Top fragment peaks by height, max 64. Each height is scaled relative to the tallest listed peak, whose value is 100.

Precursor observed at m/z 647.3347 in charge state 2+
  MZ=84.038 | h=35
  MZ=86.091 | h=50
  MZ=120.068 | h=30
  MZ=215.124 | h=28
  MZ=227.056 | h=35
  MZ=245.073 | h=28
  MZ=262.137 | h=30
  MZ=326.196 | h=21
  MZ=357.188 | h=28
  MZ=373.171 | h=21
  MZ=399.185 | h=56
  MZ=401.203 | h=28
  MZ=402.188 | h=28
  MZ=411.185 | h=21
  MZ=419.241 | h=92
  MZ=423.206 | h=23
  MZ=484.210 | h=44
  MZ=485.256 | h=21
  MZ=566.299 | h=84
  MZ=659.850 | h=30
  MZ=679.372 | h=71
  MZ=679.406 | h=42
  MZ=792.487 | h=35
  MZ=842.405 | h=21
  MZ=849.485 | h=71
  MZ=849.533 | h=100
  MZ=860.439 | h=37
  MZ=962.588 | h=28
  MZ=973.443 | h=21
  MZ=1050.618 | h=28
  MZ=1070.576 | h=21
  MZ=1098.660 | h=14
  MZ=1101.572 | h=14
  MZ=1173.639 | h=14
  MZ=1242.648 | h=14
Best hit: EDSLGILFPFR [very high, 99%]
Modified residues: none; Share of listed intensity explained: 36%; Cleavages seen: 7 of 10; Source protein: Sal-like protein 1 (SALL1, Q9NSC2)
Labelled peaks:
m/z 245.073: b2
m/z 373.171: int DSLG
m/z 419.241: y3
m/z 484.210: b5-H2O
m/z 566.299: y4
m/z 679.406: y5
m/z 792.487: y6
m/z 849.485: y7
m/z 962.588: y8
m/z 1101.572: b10-H2O

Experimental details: In terms of species, the sample is from Homo sapiens. The sample: strain: induced pluripotent stem cell line 606A1, passage 46; material: cell lysate. Proteolysis: trypsin. What were the spectra measured on? TripleTOF 5600.